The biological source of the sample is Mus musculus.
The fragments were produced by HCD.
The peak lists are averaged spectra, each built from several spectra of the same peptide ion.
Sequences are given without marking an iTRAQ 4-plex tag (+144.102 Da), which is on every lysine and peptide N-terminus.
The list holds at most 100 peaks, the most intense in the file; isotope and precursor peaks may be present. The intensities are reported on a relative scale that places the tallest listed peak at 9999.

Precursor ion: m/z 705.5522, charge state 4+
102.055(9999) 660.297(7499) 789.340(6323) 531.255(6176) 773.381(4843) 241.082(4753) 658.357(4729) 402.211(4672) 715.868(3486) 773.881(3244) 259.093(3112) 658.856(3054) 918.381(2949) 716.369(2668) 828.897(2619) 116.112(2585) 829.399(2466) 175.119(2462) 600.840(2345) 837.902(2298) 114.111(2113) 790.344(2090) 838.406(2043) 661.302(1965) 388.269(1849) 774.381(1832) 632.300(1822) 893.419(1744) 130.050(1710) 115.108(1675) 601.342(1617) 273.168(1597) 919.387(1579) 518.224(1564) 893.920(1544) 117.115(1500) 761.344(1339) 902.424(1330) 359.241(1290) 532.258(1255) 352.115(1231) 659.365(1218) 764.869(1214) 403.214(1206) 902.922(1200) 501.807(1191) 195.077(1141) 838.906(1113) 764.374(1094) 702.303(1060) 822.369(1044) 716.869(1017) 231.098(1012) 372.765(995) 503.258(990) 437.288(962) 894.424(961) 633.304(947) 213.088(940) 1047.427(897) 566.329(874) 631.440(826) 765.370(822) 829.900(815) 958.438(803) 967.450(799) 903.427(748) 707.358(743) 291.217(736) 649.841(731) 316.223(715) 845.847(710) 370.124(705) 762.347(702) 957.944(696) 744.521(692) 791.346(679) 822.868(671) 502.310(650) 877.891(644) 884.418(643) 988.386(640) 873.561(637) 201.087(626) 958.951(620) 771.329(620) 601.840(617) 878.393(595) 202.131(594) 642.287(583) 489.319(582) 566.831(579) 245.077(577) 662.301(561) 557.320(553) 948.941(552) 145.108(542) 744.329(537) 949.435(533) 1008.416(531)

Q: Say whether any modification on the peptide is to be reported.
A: Yes, report phosphorylation on S13.

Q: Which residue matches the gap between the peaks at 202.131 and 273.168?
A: The two peaks differ by 71.037; this matches alanine (A), residue mass 71.037.

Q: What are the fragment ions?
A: 175.119 = y1 +R, 359.241 = y3 +AI, 631.440 = y4 +K, 316.223 = y4(2+), 744.521 = y5 +I, 372.765 = y5(2+), 873.561 = y6 +E, 437.288 = y6(2+), 501.807 = y7(2+) +E, 566.329 = y8(2+) +E, 822.369 = y12(2+), 202.131 = b1 +G, 273.168 = b2 +A, 402.211 = b3 +E, 531.255 = b4 +E, 660.297 = b5 +E, 789.340 = b6 +E, 918.381 = b7 +E, 1047.427 = b8 +E, 557.320 = y8-18(2+), 600.840 = y9-98(2+), 658.357 = y10-98(2+), 715.868 = y11-98(2+), 773.381 = y12-98(2+), 837.902 = y13-98(2+), 877.891 = y13-18(2+), 902.424 = y14-98(2+), 642.287 = b5-18, 771.329 = b6-18, 503.258 = a4, 632.300 = a5, 761.344 = a6, 201.087 = AE internal, 231.098 = EE-28 internal, 241.082 = EE-18 internal, 245.077 = ED internal, 259.093 = EE internal, 102.055 = immonium E, 145.108 = whole tag, 114.111 = reporter ion, 115.108 = reporter ion, 116.112 = reporter ion, 117.115 = reporter ion, 403.214 = b3 iso1, 502.310 = y7(2+) iso1, 532.258 = b4 iso1, 566.831 = y8(2+) iso1, 601.342 = y9-98(2+) iso1, 601.840 = y9-98(2+) iso2, 633.304 = a5 iso1, 658.856 = y10-98(2+) iso1, 659.365 = y10-98(2+) iso2, 661.302 = b5 iso1, 662.301 = b5 iso2, 716.369 = y11-98(2+) iso1, 716.869 = y11-98(2+) iso2, 762.347 = a6 iso1, 773.881 = y12-98(2+) iso1, 774.381 = y12-98(2+) iso2, 790.344 = b6 iso1, 791.346 = b6 iso2, 822.868 = y12(2+) iso1, 838.406 = y13-98(2+) iso1, 838.906 = y13-98(2+) iso2, 878.393 = y13-18(2+) iso1, 902.922 = y14-98(2+) iso1, 903.427 = y14-98(2+) iso2, 919.387 = b7 iso1

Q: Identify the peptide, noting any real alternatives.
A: GAEEEEEEEDDDS[Phospho]EEEIKAIR
ID confidence: 0.99
Alternative assignments: none in contention

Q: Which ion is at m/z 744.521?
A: The identity of the m/z 744.521 peak is y5: the last 5 residues (IKAIR), charge 1+.

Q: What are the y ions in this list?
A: y1, y3, y4, y5, y6, y7, y8 and y12.

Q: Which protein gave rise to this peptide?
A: Dematin (Dmtn, Q9WV69), residues 214 to 234.

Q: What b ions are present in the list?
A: b1, b2, b3, b4, b5, b6, b7 and b8.